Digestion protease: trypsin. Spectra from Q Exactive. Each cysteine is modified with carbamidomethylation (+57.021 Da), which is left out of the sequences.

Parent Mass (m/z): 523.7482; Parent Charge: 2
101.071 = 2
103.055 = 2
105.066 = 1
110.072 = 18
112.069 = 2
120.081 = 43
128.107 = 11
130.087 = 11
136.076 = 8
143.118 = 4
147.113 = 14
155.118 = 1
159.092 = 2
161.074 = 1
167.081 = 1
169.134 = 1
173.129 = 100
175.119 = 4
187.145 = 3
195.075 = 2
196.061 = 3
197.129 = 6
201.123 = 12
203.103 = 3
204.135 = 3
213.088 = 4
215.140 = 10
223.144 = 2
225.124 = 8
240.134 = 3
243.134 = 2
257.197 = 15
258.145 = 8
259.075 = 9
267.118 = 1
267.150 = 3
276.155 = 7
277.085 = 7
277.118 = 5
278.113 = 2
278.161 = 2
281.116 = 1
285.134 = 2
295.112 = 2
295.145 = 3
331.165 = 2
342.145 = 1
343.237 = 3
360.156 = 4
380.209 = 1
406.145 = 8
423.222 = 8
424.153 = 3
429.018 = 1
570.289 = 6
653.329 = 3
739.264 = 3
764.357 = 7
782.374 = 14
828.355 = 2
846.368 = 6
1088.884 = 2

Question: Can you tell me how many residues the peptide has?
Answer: Length: 8 residues.

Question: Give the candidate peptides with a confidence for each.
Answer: SIEM[+15.9949]FFEK
Chance of being right: 99%

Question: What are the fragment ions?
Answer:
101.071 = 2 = unknown
103.055 = 2 = unknown
105.066 = 1 = unknown
110.072 = 18 = unknown
112.069 = 2 = unknown
120.081 = 43 = Imm-F
128.107 = 11 = unknown
130.087 = 11 = y1-NH3+
136.076 = 8 = unknown
143.118 = 4 = unknown
147.113 = 14 = y1+
155.118 = 1 = unknown
159.092 = 2 = unknown
161.074 = 1 = unknown
167.081 = 1 = unknown
169.134 = 1 = unknown
173.129 = 100 = a2+
175.119 = 4 = unknown
187.145 = 3 = unknown
195.075 = 2 = unknown
196.061 = 3 = unknown
197.129 = 6 = unknown
201.123 = 12 = b2+
203.103 = 3 = unknown
204.135 = 3 = unknown
213.088 = 4 = unknown
215.140 = 10 = internal-IE-CO
223.144 = 2 = unknown
225.124 = 8 = internal-IE-H2O
240.134 = 3 = unknown
243.134 = 2 = internal-IE
257.197 = 15 = unknown
258.145 = 8 = y2-H2O+
259.075 = 9 = internal-EM[+15.9949]-H2O
267.118 = 1 = unknown
267.150 = 3 = internal-FF-CO
276.155 = 7 = y2+
277.085 = 7 = internal-EM[+15.9949]
277.118 = 5 = internal-FE
278.113 = 2 = unknown
278.161 = 2 = unknown
281.116 = 1 = unknown
285.134 = 2 = unknown
295.112 = 2 = internal-M[+15.9949]F
295.145 = 3 = internal-FF
331.165 = 2 = unknown
342.145 = 1 = unknown
343.237 = 3 = unknown
360.156 = 4 = unknown
380.209 = 1 = unknown
406.145 = 8 = internal-EM[+15.9949]F-H2O
423.222 = 8 = y3+
424.153 = 3 = internal-EM[+15.9949]F
429.018 = 1 = unknown
570.289 = 6 = y4+
653.329 = 3 = y5-CH4SO+
739.264 = 3 = unknown
764.357 = 7 = unknown
782.374 = 14 = y6-CH4SO+
828.355 = 2 = y6-H2O+
846.368 = 6 = y6+
1088.884 = 2 = unknown

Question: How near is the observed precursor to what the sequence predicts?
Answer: m/z (calc) = 523.7468; error = +2.7 ppm.

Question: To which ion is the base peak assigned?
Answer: m/z 173.129 corresponds to a2+, i.e. the first 2 residues (SI), charge 1+, minus CO.

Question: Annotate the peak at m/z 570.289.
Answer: The ion y4+ accounts for m/z 570.289: the last 4 residues (FFEK), charge 1+.